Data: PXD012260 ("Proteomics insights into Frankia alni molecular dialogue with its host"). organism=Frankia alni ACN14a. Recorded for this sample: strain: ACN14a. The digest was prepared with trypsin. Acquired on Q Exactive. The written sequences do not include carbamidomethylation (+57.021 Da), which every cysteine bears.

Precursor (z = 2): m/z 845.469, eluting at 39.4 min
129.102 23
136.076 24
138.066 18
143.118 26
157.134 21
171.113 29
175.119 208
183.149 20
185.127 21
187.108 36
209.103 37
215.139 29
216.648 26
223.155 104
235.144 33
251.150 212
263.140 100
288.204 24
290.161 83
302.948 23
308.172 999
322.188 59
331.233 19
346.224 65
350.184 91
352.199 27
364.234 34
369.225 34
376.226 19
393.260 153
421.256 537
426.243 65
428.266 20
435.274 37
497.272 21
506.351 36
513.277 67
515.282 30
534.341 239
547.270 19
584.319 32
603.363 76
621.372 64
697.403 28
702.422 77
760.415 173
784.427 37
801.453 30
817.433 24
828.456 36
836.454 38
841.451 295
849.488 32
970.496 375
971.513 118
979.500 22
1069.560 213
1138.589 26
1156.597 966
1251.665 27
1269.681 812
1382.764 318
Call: VAHLISVEGSLASGPPR [confident, 99%]
Protein's organism: Frankia alni | Measured neutral mass: 1688.923 Da
Ion assignments: {"a2": 143.12, "internal LA-CO": 157.13, "b2": 171.11, "y1": 175.12, "internal LA": 185.13, "internal SV": 187.11, "internal AH": 209.10, "internal HL-CO": 223.16, "internal HL": 251.15, "b3-H2O": 290.16, "b3": 308.17, "internal AHL": 322.19, "y3-NH3": 352.20, "internal HLI": 364.23, "y3": 369.23, "a4": 393.26, "b4": 421.26, "y4": 426.24, "internal AHLI": 435.27, "b10++": 497.27, "y5": 513.28, "b5": 534.34, "y6": 584.32, "b6-H2O": 603.36, "b6": 621.37, "y7": 697.40, "y15++": 760.42, "y8": 784.43, "precursor-H2O++": 836.45, "y9": 841.45, "b8": 849.49, "y10": 970.50, "y11": 1069.56, "y12-H2O": 1138.59, "y12": 1156.60, "y13-H2O": 1251.67, "y13": 1269.68, "y14": 1382.76}